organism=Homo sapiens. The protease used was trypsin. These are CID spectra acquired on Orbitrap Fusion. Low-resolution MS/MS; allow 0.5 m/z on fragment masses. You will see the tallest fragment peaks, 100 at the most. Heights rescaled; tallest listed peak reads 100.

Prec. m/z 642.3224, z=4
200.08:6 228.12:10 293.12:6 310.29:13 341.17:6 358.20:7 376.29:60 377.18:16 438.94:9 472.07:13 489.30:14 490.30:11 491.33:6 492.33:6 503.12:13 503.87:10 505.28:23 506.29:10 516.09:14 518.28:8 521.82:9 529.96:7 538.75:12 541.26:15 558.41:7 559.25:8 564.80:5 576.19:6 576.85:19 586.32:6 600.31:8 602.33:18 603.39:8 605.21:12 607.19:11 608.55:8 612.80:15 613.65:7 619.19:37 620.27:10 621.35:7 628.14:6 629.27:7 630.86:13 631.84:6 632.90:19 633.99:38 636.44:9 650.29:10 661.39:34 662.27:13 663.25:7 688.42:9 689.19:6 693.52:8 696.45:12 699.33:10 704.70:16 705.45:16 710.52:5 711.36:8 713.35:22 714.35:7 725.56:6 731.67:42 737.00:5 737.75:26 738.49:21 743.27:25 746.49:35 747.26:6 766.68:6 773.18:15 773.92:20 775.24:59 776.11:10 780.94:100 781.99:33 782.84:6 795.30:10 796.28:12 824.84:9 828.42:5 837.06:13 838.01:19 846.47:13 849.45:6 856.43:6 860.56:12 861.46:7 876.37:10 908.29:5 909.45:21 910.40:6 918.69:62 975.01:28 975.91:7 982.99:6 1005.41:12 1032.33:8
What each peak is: 376.29 -> y1 | 505.28 -> y2 | 619.19 -> y3 | 310.29 -> y3(2+) | 228.12 -> b2 | 341.17 -> b3 | 472.07 -> b4 | 600.31 -> b5 | 713.35 -> b6 | 876.37 -> b7 | 1005.41 -> b8 | 602.33 -> y3-17 | 200.08 -> a2 | 377.18 -> y1 isotope | 506.29 -> y2 isotope | 603.39 -> y3-17 isotope | 620.27 -> y3 isotope
Best hit: NILMQLYEANSEHAGYLNEK(tmt)
Conf.: firm
Modifications: a TMT 6/10/11-plex tag on K20; Formula: C110[13C]4H177N28[15N]O36S; Bond coverage: 10 of 19; Species: Homo sapiens